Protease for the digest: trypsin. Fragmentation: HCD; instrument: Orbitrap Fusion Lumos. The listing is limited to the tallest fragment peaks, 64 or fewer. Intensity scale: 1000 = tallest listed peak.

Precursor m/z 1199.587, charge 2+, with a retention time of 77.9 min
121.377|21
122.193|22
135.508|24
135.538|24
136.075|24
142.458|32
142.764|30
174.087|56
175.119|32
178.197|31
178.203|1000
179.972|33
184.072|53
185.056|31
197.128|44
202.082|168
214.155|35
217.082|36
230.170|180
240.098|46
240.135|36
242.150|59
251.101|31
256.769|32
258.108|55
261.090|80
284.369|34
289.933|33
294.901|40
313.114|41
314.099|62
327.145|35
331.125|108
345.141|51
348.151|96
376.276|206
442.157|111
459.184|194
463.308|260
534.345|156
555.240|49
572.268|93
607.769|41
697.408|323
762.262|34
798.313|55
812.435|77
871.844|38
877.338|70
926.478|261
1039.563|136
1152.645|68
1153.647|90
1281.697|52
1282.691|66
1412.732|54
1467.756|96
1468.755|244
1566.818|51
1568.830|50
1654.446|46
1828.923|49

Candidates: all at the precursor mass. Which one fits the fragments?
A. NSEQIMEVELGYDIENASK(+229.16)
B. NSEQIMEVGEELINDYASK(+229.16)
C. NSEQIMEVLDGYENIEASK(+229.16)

B - NSEQIMEVGEELINDYASK(+229.16).

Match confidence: very strong, 99%
Fragment assignments:
- imm Y, 136.075
- a2, 174.087
- b2-H2O, 184.072
- b2-NH3, 185.056
- b2, 202.082
- internal QI-CO, 214.155
- internal SE, 217.082
- intact tag, 230.170
- internal EQ-H2O, 240.098
- internal QI, 242.150
- internal EQ, 258.108
- internal ME, 261.090
- b3-H2O, 313.114
- b3-NH3, 314.099
- b3, 331.125
- internal SEQ, 345.141
- y1, 376.276
- b4-NH3, 442.157
- b4, 459.184
- y2, 463.308
- y3, 534.345
- b5-NH3, 555.240
- b5, 572.268
- y4, 697.408
- y5, 812.435
- y6, 926.478
- y7, 1039.563
- y8, 1152.645
- y8 iso1, 1153.647
- y9, 1281.697
- y9 iso1, 1282.691
- y11, 1467.756
- y12, 1566.818